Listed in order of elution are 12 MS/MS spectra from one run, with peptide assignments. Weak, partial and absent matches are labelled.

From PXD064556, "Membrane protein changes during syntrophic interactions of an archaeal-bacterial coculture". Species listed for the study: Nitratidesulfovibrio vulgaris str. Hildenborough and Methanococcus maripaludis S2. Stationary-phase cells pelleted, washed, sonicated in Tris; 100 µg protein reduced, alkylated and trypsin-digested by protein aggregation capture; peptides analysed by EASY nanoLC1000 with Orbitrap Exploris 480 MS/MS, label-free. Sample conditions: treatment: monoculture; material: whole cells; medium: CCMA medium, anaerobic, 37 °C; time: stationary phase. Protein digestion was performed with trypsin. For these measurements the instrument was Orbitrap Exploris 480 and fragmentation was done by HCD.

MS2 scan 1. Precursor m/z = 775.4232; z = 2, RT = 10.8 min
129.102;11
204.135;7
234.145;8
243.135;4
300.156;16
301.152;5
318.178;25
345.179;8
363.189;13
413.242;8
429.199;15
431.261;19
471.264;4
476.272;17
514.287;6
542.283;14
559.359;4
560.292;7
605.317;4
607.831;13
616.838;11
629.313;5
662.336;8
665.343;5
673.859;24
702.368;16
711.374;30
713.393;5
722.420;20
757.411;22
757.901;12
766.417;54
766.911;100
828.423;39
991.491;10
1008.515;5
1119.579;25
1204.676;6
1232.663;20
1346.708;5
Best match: RKGELEDYKLNGK
Estimated probability: 99%
Formula: C67H112N20O22
Explained intensity: 75%
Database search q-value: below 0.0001
Protein: Transcriptional regulator (MMP1213, Q6LXY1)
Measured neutral mass: 1548.832 Da
Assigned peaks: 204.14: y_2, 318.18: y_3, 431.26: y_4, 559.36: y_5, 722.42: y_6, 471.26: b_4, 713.39: b_6, 828.42: b_7, 991.49: b_8, 1119.58: b_9, 560.29: b_9²⁺, 1232.66: b_10, 616.84: b_10²⁺, 1346.71: b_11, 673.86: b_11²⁺, 702.37: b_12²⁺, 129.10: y_1-H2O, 301.15: y_3-NH3, 607.83: b_10-H2O²⁺, 665.34: b_11-NH3²⁺, 1204.68: a_10, 766.42: precursor-H2O²⁺, 766.91: precursor-NH3²⁺, 243.14: int EL, 300.16: int GEL, 429.20: int GELE

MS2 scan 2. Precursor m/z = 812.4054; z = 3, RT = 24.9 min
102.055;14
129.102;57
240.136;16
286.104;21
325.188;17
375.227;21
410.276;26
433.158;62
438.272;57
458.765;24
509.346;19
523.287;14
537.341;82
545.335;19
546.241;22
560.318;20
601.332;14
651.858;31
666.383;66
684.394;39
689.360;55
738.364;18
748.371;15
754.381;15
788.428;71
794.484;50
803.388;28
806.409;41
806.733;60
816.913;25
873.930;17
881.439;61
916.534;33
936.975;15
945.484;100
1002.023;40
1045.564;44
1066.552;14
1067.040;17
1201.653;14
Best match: SSEEIKENSETGVEKVENAISR
Estimated probability: 99%
Formula: C99H167N29O42
Explained intensity: 62%
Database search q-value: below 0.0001
Protein: Methyl-accepting chemotaxis protein (MMP0487, Q6LZY6)
Measured neutral mass: 2434.194 Da
Assigned peaks: 560.32: y_5, 689.36: y_6, 788.43: y_7, 916.53: y_8, 458.77: y_8²⁺, 1045.56: y_9, 523.29: y_9²⁺, 1201.65: y_11, 601.33: y_11²⁺, 651.86: y_12²⁺, 816.91: y_15²⁺, 881.44: y_16²⁺, 945.48: y_17²⁺, 1002.02: y_18²⁺, 1066.55: y_19²⁺, 754.38: y_20³⁺, 433.16: b_4, 546.24: b_5, 803.39: b_7, 873.93: b_16²⁺, 936.98: y_17-NH3²⁺, 286.10: b_3-H2O, 806.41: precursor-H2O³⁺, 806.73: precursor-NH3³⁺, 102.06: immonium E

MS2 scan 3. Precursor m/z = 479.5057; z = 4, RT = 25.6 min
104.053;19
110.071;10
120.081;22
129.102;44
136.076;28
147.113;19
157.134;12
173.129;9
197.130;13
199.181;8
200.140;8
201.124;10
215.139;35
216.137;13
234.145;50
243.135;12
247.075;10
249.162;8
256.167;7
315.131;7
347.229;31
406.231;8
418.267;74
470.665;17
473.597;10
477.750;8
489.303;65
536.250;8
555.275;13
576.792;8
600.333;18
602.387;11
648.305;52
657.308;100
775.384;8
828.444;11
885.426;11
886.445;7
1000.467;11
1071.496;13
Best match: ELADKTHGFAGADLAALSK
Estimated probability: 90%
Formula: C84H135N23O28
Explained intensity: 71%
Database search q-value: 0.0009
Protein: CDC48 cell division cycle protein family member (MMP0176, Q6M0U2)
Measured neutral mass: 1913.994 Da
Assigned peaks: 147.11: y_1, 234.15: y_2, 347.23: y_3, 418.27: y_4, 489.30: y_5, 602.39: y_6, 243.14: b_2, 657.31: b_13²⁺, 129.10: y_1-H2O, 216.14: y_2-H2O, 201.12: y_4-NH3²⁺, 828.44: y_9-NH3, 555.28: b_11-H2O²⁺, 648.31: b_13-H2O²⁺, 215.14: a_2, 256.17: int LAA, 315.13: int AGAD, 110.07: immonium H, 120.08: immonium F

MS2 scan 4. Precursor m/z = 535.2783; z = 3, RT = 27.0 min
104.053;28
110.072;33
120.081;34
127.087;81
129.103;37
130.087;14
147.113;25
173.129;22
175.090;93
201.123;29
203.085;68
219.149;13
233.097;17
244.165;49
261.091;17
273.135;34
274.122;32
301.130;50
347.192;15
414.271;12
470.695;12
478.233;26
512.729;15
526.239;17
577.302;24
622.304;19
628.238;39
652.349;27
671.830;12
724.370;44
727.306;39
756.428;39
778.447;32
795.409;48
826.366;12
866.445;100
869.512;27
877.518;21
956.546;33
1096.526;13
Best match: HYPDDVVDKFIQK
Estimated probability: 90%
Formula: C74H110N18O22
Explained intensity: 31%
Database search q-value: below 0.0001
Protein: Pyruvate carboxylase subunit B (pycB, Q6M0D1)
Measured neutral mass: 1602.813 Da
Assigned peaks: 147.11: y_1, 778.45: y_6, 877.52: y_7, 652.35: y_11²⁺, 301.13: b_2, 628.24: b_5, 727.31: b_6, 826.37: b_7, 129.10: y_1-H2O, 130.09: y_1-NH3, 273.14: a_2, 110.07: immonium H, 120.08: immonium F
Probable co-eluting peptide: AMAAFVMAEK, 2+, precursor 534.77. Ions: 203.09: b_2, 274.12: b_3, 347.19: y_3, 478.23: y_4, 577.30: y_5, 724.37: y_6, 795.41: y_7, 866.45: y_8

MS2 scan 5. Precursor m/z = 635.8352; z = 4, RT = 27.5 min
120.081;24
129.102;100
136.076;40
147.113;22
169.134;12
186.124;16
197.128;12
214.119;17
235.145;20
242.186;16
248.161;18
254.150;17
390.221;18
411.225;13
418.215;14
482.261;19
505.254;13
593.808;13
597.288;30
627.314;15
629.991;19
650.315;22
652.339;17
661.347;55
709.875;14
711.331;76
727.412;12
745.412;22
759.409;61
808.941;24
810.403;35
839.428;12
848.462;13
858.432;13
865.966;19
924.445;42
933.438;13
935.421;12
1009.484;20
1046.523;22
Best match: LKSM[Oxidation]AEEGALKFPVVNVNDAYTK
Estimated probability: 99%
Formula: C113H182N28O36S
Explained intensity: 74%
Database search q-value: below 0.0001
Protein: S-inosyl-L-homocysteine hydrolase (ahcY, Q6LYR8)
Measured neutral mass: 2539.312 Da
Assigned peaks: 147.11: y_1, 248.16: y_2, 411.23: y_3, 482.26: y_4, 597.29: y_5, 711.33: y_6, 810.40: y_7, 924.45: y_8, 242.19: b_2, 933.44: b_9, 1046.52: b_10, 661.35: b_12²⁺, 709.88: b_13²⁺, 759.41: b_14²⁺, 808.94: b_15²⁺, 865.97: b_16²⁺, 129.10: y_1-H2O, 652.34: b_12-H2O²⁺, 169.13: int PV-CO, 186.12: int VN-CO, 197.13: int PV, 214.12: int VN, 120.08: immonium F, 136.08: immonium Y

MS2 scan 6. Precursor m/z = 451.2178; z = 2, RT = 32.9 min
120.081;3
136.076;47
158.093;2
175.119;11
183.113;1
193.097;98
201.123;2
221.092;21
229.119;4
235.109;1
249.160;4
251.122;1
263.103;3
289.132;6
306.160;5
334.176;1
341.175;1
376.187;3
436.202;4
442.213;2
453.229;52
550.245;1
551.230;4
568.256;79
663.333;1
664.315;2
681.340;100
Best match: GYLDFMR
Estimated probability: 99%
Formula: C41H60N10O11S
Explained intensity: 99%
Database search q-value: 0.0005
Protein: Translation initiation factor 1A (eif1a, Q6LZM1)
Measured neutral mass: 900.421 Da
Assigned peaks: 175.12: y_1, 306.16: y_2, 453.23: y_3, 568.26: y_4, 681.34: y_5, 341.18: y_5²⁺, 221.09: b_2, 334.18: b_3, 158.09: y_1-NH3, 289.13: y_2-NH3, 436.20: y_3-NH3, 550.25: y_4-H2O, 551.23: y_4-NH3, 663.33: y_5-H2O, 664.32: y_5-NH3, 193.10: a_2, 442.21: precursor-H2O²⁺, 201.12: int LD-CO, 229.12: int LD, 235.11: int DF-CO, 263.10: int DF, 376.19: int LDF, 120.08: immonium F, 136.08: immonium Y

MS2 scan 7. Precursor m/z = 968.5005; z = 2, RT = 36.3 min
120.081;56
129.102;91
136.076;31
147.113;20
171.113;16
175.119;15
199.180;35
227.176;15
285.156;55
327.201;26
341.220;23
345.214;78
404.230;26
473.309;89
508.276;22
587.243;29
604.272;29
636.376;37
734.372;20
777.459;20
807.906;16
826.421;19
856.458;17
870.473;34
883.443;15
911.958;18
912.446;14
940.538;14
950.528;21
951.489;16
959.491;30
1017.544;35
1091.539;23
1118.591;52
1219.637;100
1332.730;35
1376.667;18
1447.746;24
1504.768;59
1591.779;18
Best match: no confident match
Measured neutral mass: 1934.986 Da

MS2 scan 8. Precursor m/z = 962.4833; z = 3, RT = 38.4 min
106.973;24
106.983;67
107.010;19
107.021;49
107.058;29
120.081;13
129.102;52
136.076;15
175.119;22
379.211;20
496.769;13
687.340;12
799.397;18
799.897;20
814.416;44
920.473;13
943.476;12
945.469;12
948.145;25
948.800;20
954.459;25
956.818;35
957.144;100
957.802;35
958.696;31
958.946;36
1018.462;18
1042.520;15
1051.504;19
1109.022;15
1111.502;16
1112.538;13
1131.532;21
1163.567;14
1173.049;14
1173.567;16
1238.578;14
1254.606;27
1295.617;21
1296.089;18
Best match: RFKELENEIETPFMESIRQEFGR
Estimated probability: 60%
Measured neutral mass: 2884.428 Da
Assigned peaks: 175.12: y_1, 379.21: y_3, 496.77: y_8²⁺, 799.40: y_13²⁺, 956.82: precursor-NH3³⁺, 120.08: immonium F, 799.90: y_13²⁺ iso1, 957.14: precursor-NH3³⁺ iso1

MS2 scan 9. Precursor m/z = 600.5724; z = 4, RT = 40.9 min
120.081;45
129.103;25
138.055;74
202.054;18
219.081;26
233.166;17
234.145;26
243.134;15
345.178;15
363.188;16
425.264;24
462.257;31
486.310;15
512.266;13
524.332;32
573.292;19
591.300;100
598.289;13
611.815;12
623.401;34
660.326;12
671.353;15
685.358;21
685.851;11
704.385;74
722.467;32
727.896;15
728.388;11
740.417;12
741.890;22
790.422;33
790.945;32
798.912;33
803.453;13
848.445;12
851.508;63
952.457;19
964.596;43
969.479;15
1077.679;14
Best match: FLNHPDDLKAAFLNVIEVESK
Estimated probability: 99%
Formula: C110H171N27O33
Explained intensity: 49%
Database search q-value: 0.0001
Protein: Rhodopsin-like GPCR superfamily:Beta-lactamase-like (MMP0431, Q6M041)
Measured neutral mass: 2398.260 Da
Assigned peaks: 234.15: y_2, 363.19: y_3, 462.26: y_4, 591.30: y_5, 704.39: y_6, 803.45: y_7, 512.27: b_4, 952.46: b_8, 611.82: b_11²⁺, 685.36: b_12²⁺, 741.89: b_13²⁺, 798.91: b_14²⁺, 848.45: b_15²⁺, 129.10: y_1-H2O, 345.18: y_3-H2O, 573.29: y_5-H2O, 233.17: a_2, 243.13: int IE, 120.08: immonium F

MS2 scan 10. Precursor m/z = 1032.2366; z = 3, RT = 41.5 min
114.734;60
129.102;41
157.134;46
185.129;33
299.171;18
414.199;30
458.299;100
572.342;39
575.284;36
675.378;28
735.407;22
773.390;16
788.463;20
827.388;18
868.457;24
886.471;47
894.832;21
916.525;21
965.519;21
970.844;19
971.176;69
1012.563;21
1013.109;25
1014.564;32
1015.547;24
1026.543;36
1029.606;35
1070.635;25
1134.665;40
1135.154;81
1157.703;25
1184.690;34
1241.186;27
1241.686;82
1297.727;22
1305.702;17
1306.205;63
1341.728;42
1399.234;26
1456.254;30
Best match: ALNDAENVEDVKEVLNAIKLQIGSQGAKK
Estimated probability: 90%
Formula: C133H228N38O46
Explained intensity: 28%
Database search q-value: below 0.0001
Protein: Conserved hypothetical archaeal protein (MMP1586, Q6LWW8)
Measured neutral mass: 3093.688 Da
Assigned peaks: 675.38: y_7, 788.46: y_8, 916.53: y_9, 1029.61: y_10, 1157.70: y_11, 1134.67: y_21²⁺, 185.13: b_2, 299.17: b_3, 414.20: b_4, 827.39: b_8, 129.10: y_1-H2O, 157.13: a_2, 1026.54: precursor-NH3³⁺

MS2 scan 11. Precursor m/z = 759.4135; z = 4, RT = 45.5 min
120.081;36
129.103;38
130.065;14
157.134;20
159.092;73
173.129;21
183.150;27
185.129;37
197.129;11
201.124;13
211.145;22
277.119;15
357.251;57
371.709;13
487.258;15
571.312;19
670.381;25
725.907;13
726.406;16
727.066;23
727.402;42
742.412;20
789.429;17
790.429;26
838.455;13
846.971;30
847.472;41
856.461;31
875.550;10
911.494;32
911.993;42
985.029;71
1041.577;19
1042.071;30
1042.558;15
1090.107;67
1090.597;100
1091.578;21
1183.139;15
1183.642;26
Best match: LAVETGVWPLFEIENGEFKLNYKPLK
Estimated probability: 90%
Formula: C145H220N32O39
Explained intensity: 78%
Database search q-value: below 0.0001
Protein: Pyruvate oxidoreductase (Synthase) subunit beta (porB, Q6LX48)
Measured neutral mass: 3033.625 Da
Assigned peaks: 357.25: y_3, 725.91: y_12²⁺, 790.43: y_13²⁺, 846.97: y_14²⁺, 911.49: y_15²⁺, 985.03: y_16²⁺, 1041.58: y_17²⁺, 1090.11: y_18²⁺, 727.07: y_18³⁺, 1183.14: y_19²⁺, 185.13: b_2, 571.31: b_6, 670.38: b_7, 856.46: b_8, 129.10: y_1-H2O, 838.46: b_8-H2O, 157.13: a_2, 183.15: int PL-CO, 211.15: int PL, 277.12: int FE, 487.26: int PLFE, 120.08: immonium F, 159.09: immonium W, 726.41: y_12²⁺ iso1, 727.40: y_18³⁺ iso1, 847.47: y_14²⁺ iso1, 911.99: y_15²⁺ iso1, 1042.07: y_17²⁺ iso1, 1183.64: y_19²⁺ iso1

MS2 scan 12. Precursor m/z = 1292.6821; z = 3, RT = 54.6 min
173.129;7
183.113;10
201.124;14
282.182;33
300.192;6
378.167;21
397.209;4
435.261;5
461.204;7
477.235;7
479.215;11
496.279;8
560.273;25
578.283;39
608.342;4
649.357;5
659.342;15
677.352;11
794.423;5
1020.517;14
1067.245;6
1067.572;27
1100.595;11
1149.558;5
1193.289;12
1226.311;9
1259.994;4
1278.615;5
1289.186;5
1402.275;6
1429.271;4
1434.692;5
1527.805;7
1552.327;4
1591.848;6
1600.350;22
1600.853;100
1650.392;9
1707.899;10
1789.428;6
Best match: VTVYDVPANDLIAKLAEKLKEMGVEEPEWTNFVK
Estimated probability: 90%
Formula: C177H279N41O54S
Explained intensity: 50%
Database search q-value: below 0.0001
Protein: Small ribosomal subunit protein eS19 (rps19e, Q6M0W2)
Measured neutral mass: 3875.024 Da
Assigned peaks: 608.34: y_5, 794.42: y_6, 1020.52: y_8, 1149.56: y_9, 1434.69: y_12, 1600.35: y_28²⁺, 201.12: b_2, 300.19: b_3, 578.28: b_5, 677.35: b_6, 183.11: b_2-H2O, 282.18: b_3-H2O, 560.27: b_5-H2O, 659.34: b_6-H2O, 173.13: a_2, 649.36: a_6, 378.17: int VYD, 477.24: int VYDV, 479.22: int TVYD